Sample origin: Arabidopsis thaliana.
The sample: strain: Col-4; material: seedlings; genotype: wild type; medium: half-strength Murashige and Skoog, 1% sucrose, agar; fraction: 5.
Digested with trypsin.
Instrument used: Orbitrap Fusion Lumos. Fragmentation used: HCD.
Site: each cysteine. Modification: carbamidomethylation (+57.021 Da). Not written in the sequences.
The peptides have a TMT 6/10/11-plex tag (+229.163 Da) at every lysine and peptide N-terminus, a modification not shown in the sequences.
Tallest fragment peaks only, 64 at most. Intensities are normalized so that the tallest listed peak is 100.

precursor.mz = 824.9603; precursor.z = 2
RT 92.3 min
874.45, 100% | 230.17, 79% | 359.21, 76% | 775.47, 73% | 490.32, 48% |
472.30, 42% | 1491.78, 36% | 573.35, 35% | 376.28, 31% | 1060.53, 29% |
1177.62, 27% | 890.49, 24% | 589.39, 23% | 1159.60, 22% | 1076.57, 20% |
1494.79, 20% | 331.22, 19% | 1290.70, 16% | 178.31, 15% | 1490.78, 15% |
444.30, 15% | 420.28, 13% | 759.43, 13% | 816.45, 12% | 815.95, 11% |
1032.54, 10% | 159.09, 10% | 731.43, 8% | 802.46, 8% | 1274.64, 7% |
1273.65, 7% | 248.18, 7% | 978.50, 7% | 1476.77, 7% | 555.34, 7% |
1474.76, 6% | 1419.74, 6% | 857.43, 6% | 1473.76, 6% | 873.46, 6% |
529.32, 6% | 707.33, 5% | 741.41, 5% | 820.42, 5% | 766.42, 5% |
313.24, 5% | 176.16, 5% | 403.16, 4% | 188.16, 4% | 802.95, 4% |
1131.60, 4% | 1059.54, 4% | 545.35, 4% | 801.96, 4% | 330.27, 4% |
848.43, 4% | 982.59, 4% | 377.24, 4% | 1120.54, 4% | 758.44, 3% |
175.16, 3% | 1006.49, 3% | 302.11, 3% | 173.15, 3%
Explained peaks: y1 +K 376.28, y2 +N 490.32, y3 +V 589.39, y4 +W 775.47, y5 +D 890.49, y6 +W 1076.57, y7 +T 1177.62, y8 +I 1290.70, b1 +E 359.21, b2 +I 472.30, b3 +T 573.35, b4 +W 759.43, b5 +D 874.45, b6 +W 1060.53, b7 +V 1159.60, b8 +N 1273.65, y4-NH3 758.44, b3-H2O 555.34, b4-H2O 741.41, a1 331.22, a2 444.30, a3 545.35, a4 731.43, a6 1032.54, a7 1131.60, p-H2O^2 815.95, p-NH3^2 816.45, internal WD 302.11, internal TWD 403.16, imm W 159.09, cleaved tag 230.17
ID: EITWDWVNK
Reliability: confident
Molecular formula: C72[13C]8H119N15[15N]2O20 | Calculated monoisotopic mass: 1647.9026 Da | Precursor mass error: +2.1 ppm | Backbone bonds with an ion: 8 of 8 | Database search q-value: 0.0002 | Precursor neutral mass: 1647.906 Da